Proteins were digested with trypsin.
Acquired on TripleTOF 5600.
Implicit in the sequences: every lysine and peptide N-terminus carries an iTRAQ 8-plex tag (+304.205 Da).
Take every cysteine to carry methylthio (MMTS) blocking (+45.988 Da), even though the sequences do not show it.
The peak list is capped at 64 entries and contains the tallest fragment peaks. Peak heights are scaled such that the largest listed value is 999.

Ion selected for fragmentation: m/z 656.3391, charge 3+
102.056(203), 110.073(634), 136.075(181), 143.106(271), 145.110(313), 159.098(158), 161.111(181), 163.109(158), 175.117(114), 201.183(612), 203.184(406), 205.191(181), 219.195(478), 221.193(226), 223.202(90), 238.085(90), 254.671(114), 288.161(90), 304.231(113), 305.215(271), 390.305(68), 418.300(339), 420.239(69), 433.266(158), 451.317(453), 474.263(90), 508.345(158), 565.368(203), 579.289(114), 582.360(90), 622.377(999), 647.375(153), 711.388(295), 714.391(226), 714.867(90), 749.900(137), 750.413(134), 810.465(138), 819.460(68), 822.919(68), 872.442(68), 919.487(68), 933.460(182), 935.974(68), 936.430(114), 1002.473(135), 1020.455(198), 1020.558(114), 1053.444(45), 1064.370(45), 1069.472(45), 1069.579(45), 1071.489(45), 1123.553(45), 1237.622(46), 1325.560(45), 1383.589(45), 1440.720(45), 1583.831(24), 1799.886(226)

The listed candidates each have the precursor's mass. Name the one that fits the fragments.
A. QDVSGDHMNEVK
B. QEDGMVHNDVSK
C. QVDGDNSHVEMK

Option C.

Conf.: 99%
Peak assignments: 110.073 = imm(H) | 451.317 = y(1) | 711.388 = y(3) | 102.056 = imm(E) | 933.460 = b(6) | 433.266 = b(1) | 647.375 = b(3) | 810.465 = y(4) | 1002.473 = b(7)-H2O | 579.289 = b(8)++ | 582.360 = y(2) | 474.263 = y(5)++